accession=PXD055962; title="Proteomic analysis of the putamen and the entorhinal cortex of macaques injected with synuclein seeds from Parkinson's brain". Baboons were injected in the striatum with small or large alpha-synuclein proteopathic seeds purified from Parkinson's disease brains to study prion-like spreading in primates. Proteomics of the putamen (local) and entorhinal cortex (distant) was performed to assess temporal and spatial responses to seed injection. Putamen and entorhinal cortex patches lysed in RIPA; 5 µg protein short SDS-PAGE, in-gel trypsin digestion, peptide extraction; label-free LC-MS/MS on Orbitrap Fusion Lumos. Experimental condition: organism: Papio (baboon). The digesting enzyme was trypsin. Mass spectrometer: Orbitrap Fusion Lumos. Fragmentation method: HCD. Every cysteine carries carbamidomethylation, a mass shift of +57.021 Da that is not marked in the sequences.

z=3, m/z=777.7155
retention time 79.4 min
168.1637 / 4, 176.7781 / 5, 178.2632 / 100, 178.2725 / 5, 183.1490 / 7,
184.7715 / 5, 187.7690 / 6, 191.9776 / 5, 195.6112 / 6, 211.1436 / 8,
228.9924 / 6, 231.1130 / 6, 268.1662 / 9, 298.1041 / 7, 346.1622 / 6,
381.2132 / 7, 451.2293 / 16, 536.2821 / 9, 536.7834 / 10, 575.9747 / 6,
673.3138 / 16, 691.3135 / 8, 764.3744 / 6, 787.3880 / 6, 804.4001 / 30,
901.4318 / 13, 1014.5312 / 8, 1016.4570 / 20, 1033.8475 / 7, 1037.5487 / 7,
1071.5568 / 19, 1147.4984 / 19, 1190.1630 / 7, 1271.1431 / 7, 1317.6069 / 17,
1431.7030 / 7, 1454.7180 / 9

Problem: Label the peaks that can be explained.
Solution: 381.2132 (y_3 +FSK) | 673.3138 (y_5 +YE) | 901.4318 (y_7 +DI) | 1016.4570 (y_8 +D) | 1147.4984 (y_9 +M) | 1317.6069 (y_11 +GL) | 764.3744 (y_13++ +PL) | 691.3135 (b_7) | 346.1622 (b_7++) | 804.4001 (b_8 +L) | 451.2293 (b_9++ +P) | 1014.5312 (b_10 +L) | 1071.5568 (b_11 +G) | 536.2821 (b_11++) | 183.1490 (int(LP-CO)) | 211.1436 (int(LP)) | 268.1662 (int(PLG)) | 536.7834 (b_11++ isotope)

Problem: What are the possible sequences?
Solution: PGGVHQDLPLGLMDDIYEFSK, 99%

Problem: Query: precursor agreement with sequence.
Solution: Computed m/z 777.7157, giving -0.3 ppm error.

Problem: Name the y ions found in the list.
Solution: y3, y5, y7, y8, y9, y11 and y13.

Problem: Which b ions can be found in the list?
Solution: b7, b8, b9, b10 and b11.

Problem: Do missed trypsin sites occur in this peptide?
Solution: The peptide contains none.